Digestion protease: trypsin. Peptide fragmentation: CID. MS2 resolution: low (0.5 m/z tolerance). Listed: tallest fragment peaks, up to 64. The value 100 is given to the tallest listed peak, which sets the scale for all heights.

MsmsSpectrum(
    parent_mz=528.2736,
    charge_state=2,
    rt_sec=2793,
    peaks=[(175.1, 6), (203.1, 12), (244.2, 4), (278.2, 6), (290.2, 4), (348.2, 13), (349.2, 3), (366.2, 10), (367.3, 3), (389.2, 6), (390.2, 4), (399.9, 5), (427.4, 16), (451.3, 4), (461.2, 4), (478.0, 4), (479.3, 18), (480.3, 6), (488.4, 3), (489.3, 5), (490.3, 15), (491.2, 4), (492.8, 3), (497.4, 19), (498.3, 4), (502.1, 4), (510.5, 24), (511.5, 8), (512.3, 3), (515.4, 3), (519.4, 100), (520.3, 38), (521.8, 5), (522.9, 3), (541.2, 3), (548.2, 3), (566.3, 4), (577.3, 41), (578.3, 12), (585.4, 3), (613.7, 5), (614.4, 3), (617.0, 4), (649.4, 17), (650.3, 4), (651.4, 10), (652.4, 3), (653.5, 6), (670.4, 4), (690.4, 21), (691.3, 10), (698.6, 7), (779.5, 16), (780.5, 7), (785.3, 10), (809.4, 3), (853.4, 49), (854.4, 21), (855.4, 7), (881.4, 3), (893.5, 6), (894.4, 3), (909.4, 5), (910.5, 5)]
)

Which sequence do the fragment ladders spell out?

For precursor m/z 528.2736 and charge 2+: neutral mass 1054.533 Da.

y fragments, read from the C-terminus, starting with one water and one proton (19.018):
y2 290.2: +271.2 = maybe D + R; order not shown
y3 389.2: +99.0 = V
y4 490.3: +101.1 = T
y5 577.3: +87.0 = S
y6 690.4: +113.1 = L/I
y7 853.4: +163.0 = Y
Remaining mass between the last y ion and MH+: 202.1 = maybe A + M, or D + S, or T + T; order not shown

b-ion ladder, read starting at the N-terminus, from a single proton (1.007):
b2 203.1: +202.1 = maybe A + M, or D + S, or T + T; order not shown
b3 366.2: +163.1 = Y
b4 479.3: +113.1 = L/I
b5 566.3: +87.0 = S
b? 881.4: +315.1 = maybe E + W; order not shown
From the final b ion to the full peptide (MH+, water subtracted): 156.1 = R

The complement of y 290.2 lies 115.1 from b 881.4: D

These steps get as far as {202.1}YLSTVDR, leaving the gaps open. Each L may be isoleucine.

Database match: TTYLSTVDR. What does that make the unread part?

TT accounts for the 202.1 gap (calc. 202.095).
Total: 1054.529 Da calculated, 1054.533 Da from the precursor.

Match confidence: 99%
Assignments:
* 203.1 = b2
* 290.2 = y2
* 348.2 = b3-H2O
* 366.2 = b3
* 367.3 = b3 isotope
* 389.2 = y3
* 427.4 = y7^2
* 461.2 = b4-H2O
* 479.3 = b4
* 480.3 = b4 isotope
* 490.3 = y4
* 491.2 = y4 isotope
* 519.4 = parent-H2O^2
* 548.2 = b5-H2O
* 566.3 = b5
* 577.3 = y5
* 578.3 = y5 isotope
* 649.4 = b6-H2O
* 650.3 = b6-H2O isotope
* 690.4 = y6
* 691.3 = y6 isotope
* 853.4 = y7
* 854.4 = y7 isotope
* 881.4 = b8